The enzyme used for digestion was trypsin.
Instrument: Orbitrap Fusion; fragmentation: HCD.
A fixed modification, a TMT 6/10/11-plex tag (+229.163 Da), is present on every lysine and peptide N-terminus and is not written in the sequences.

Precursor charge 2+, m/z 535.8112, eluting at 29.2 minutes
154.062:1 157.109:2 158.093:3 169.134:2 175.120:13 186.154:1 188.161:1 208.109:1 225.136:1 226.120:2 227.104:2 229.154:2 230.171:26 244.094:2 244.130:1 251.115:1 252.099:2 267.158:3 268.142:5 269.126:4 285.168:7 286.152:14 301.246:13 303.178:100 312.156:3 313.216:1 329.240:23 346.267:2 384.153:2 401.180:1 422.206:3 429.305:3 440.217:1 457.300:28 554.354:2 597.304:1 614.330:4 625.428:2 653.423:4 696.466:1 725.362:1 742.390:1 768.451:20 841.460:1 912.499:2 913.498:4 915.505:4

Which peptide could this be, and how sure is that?
VQPVDQR
Posterior probability: 0.99
Alternative assignments: -

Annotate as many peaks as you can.
157.109  y(1)-18
158.093  y(1)-17
175.120  y(1)
226.120  int QP
230.171  whole tag
244.094  int DQ
285.168  y(2)-18
286.152  y(2)-17
301.246  a(1)
303.178  y(2)
312.156  int PVD
329.240  b(1)
401.180  y(3)-17
429.305  a(2)
440.217  int QPVD
457.300  b(2)
554.354  b(3)
597.304  y(5)-17
614.330  y(5)
625.428  a(4)
653.423  b(4)
725.362  y(6)-17
742.390  y(6)
768.451  b(5)

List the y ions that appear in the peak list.
y1, y2, y5 and y6.

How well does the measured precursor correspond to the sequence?
Referenced to the computed m/z of 535.8114, the error is -0.4 ppm.